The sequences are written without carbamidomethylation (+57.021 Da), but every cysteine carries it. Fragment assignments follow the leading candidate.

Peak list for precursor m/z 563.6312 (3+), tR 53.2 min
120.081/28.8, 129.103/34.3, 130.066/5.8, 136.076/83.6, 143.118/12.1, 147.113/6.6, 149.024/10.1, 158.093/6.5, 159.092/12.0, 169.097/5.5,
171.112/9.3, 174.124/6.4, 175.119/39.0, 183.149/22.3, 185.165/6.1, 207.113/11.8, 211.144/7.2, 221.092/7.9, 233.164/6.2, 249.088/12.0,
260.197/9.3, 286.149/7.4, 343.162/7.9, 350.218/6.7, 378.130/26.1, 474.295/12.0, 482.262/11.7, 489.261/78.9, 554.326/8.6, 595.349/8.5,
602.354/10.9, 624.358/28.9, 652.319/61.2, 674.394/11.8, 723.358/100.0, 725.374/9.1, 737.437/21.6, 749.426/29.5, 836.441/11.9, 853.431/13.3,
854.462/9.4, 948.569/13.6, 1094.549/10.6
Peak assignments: immonium Y = 136.076, a2 = 143.118, y1-NH3 = 158.093, immonium W = 159.092, b2 = 171.112, y1 = 175.119, int. PL-CO = 183.149, int. PL = 211.144, y2-NH3 = 286.149, b5 = 482.262, y3 = 489.261, b6 = 595.349, y4 = 652.319, y5 = 723.358, y6 = 836.441, b10 = 853.431, y10 = 1094.549
Sequence: LGVDPLGGSGIAYWQR
Estimated probability: 99%
Other contenders: none
PTMs: none
Chemical formula: C77H117N21O22
Precursor mass error: +2.1 ppm
Backbone bonds with an ion: 8 of 15

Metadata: The digest was prepared with trypsin. The instrument in this experiment was Q Exactive HF; ions were fragmented by HCD.